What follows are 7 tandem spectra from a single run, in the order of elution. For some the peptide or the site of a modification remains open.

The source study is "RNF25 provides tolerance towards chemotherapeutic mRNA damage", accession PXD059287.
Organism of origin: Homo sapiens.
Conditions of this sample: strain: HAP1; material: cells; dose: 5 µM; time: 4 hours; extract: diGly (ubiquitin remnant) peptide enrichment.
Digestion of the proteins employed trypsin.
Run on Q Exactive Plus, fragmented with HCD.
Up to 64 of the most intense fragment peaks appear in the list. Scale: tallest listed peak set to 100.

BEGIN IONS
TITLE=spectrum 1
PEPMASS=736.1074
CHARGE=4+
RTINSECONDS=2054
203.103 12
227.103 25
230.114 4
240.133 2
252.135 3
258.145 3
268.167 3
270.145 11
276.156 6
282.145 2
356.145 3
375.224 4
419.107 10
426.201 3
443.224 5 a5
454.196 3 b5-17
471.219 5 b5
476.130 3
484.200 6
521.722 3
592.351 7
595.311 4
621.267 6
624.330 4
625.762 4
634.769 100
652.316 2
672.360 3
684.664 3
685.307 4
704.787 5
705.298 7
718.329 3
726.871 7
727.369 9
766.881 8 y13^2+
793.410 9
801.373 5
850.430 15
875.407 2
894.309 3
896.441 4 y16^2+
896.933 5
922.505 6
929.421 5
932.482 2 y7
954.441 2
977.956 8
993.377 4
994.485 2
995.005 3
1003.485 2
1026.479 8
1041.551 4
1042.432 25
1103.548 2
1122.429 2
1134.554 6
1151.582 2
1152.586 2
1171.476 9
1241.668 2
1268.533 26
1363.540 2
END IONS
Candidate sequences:
1. AGDNIPEEQPVASTPTTVSDGENKKDK[+114.0429] | 25%
2. AGDNIPEEQPVASTPTTVSDGENK[+114.0429]KDK | 20%
3. AGDNIPEEQPVASTPTTVSDGENKK[+114.0429]DK | 15%
Localization is not certain.

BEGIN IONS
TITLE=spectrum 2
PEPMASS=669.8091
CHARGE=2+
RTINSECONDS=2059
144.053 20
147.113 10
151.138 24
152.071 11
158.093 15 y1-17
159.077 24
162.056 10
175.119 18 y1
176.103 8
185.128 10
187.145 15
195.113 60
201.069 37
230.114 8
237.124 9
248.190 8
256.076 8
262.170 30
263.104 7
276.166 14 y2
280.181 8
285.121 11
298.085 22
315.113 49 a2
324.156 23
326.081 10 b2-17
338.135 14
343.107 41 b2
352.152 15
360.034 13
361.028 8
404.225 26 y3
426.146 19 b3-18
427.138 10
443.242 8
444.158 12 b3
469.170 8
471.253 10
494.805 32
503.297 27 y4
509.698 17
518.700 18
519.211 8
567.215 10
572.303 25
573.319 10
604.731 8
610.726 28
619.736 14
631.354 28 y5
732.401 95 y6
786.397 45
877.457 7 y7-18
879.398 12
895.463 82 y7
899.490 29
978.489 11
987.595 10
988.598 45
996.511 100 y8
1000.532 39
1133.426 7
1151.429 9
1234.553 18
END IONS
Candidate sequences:
1. NC[+125.0477]TYTQVQTR | 90%

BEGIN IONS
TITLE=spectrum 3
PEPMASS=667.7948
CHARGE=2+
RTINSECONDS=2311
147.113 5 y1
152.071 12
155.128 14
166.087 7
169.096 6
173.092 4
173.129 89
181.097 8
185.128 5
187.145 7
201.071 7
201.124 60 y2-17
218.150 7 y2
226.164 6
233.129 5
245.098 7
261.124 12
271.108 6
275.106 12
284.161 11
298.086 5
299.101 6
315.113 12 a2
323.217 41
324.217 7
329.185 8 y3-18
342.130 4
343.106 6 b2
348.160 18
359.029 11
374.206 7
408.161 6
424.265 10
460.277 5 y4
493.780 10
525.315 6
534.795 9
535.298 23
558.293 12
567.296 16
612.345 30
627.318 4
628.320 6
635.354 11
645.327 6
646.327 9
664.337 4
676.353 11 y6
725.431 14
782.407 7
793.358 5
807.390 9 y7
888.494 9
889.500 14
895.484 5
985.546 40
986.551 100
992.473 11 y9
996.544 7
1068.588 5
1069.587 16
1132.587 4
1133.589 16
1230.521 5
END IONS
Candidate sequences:
1. NC[+125.0477]GQMSEIEAK | 90%

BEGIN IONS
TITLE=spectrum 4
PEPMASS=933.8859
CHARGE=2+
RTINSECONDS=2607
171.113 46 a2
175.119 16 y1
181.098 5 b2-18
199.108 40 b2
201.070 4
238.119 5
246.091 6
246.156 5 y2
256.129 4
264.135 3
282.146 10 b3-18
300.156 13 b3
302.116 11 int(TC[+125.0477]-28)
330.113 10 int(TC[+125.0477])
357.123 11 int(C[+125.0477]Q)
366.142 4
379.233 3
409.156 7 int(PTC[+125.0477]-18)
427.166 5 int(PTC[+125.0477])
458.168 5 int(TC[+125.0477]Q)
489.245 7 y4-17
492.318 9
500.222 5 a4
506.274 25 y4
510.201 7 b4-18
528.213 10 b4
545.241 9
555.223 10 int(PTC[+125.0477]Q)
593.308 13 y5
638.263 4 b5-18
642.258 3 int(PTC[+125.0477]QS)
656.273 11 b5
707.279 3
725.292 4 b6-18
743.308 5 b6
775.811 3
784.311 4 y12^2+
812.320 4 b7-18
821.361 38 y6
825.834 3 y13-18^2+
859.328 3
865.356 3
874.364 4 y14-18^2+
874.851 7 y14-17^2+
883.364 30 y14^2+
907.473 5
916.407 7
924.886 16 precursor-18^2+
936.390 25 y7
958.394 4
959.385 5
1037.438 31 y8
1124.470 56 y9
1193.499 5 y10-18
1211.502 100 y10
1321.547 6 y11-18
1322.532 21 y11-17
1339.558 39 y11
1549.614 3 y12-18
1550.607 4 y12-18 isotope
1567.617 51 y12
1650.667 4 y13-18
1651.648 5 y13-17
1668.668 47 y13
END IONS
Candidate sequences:
1. TPTC[+125.0477]QSSTDC[+125.0477]SPYAR | 90%

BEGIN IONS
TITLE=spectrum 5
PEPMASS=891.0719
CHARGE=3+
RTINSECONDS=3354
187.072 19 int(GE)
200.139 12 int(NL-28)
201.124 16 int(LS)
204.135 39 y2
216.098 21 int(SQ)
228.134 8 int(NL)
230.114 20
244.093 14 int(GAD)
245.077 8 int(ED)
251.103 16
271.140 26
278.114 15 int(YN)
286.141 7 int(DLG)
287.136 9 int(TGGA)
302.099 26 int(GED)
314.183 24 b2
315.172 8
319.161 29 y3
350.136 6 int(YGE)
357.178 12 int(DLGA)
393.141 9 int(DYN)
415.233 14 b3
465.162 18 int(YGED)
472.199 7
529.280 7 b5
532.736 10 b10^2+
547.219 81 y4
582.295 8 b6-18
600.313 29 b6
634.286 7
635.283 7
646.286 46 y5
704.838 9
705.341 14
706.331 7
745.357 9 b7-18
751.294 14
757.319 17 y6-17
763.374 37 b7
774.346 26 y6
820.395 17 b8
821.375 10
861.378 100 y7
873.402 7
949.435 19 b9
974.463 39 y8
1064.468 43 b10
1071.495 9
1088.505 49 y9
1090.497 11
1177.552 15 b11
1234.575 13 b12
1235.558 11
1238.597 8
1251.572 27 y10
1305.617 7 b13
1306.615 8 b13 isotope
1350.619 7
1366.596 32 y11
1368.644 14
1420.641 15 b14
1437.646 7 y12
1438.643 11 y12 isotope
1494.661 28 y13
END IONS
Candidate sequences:
1. AK[+114.0429]TGGAYGEDLGADYNLSQVC[+125.0477]DGK | 90%

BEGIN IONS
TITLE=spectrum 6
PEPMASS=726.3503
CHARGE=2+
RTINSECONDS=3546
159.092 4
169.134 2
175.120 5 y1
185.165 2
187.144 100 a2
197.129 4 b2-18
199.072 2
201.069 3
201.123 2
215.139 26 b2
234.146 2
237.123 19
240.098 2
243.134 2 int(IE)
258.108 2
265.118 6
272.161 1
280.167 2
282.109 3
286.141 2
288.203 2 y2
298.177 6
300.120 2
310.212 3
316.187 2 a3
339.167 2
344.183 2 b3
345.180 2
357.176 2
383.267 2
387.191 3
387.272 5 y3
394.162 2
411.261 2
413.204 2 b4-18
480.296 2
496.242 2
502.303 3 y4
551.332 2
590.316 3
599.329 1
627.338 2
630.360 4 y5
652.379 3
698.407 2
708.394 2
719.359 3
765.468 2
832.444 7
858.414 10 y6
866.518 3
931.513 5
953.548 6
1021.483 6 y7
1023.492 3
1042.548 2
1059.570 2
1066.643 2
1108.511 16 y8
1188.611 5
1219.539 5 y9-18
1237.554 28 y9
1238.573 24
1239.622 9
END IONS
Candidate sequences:
1. TIESYC[+125.0477]QDVLR | 90%

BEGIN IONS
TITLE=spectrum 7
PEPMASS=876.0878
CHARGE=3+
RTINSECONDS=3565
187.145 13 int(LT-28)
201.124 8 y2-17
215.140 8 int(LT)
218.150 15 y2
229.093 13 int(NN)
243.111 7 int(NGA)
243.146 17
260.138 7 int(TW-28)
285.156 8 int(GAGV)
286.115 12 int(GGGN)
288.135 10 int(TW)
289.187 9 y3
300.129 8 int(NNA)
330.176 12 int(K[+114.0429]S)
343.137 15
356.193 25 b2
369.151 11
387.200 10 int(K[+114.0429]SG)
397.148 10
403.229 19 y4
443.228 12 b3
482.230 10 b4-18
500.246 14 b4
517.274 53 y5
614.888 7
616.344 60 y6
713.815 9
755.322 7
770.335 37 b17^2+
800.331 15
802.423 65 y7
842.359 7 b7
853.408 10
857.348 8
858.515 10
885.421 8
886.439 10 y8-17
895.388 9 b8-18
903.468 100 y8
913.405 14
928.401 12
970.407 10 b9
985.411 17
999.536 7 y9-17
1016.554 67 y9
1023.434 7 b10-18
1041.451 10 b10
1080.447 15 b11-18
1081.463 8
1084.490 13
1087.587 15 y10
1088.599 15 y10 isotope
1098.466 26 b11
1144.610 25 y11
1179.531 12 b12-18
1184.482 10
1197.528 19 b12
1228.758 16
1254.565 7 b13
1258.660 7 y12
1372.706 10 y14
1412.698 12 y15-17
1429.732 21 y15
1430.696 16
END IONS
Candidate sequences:
1. [+42.0106]-AK[+114.0429]SGGC[+125.0477]GAGAGVGGGNGALTWVNNAAK | 90%